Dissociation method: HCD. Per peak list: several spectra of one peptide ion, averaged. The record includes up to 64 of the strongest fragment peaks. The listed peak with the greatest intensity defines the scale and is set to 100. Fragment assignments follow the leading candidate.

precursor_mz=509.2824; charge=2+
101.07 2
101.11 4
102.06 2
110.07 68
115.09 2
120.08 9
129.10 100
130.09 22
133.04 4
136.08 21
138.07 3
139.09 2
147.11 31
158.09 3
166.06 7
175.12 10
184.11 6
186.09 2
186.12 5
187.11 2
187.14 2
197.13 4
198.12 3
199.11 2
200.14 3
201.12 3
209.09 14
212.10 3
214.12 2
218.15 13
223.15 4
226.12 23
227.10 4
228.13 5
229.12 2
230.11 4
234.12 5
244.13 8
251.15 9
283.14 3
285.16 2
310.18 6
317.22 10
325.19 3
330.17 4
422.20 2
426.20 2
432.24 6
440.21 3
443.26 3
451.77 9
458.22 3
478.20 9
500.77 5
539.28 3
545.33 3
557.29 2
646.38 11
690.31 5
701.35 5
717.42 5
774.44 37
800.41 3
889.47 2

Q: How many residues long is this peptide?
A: Length: 10 residues.

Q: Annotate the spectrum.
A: y1 +K (147.11), y2 +A (218.15), y3 +V (317.22), y4 +D (432.24), y5 +I (545.33), y6 +T (646.38), y7 +A (717.42), y8 +G (774.44), y9(2+) +K (451.77), b2 +DK (244.13), b7 (701.35), b8 +V (800.41), y1-18 (129.10), y1-17 (130.09), y2-18 (200.14), y2-17 (201.12), y9-17(2+) (443.26), b2-18 (226.12), b2-17 (227.10), b3-18 (283.14), precursor-17(2+) (500.77), internal GAT-18 (212.10), internal GAT (230.11), internal TID (330.17), Imm-K (101.11)

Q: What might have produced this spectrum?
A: DKGATIDVAK 99%

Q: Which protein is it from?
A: Uncharacterized lipoprotein GfcD (gfcD, P75882), residues 606 to 615.

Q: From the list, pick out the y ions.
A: y1, y2, y3, y4, y5, y6, y7, y8 and y9.

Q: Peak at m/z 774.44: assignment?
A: The signal at m/z 774.44 corresponds to y8, namely the last 8 residues (GATIDVAK), charge 1+.

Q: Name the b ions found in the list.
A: b2, b7 and b8.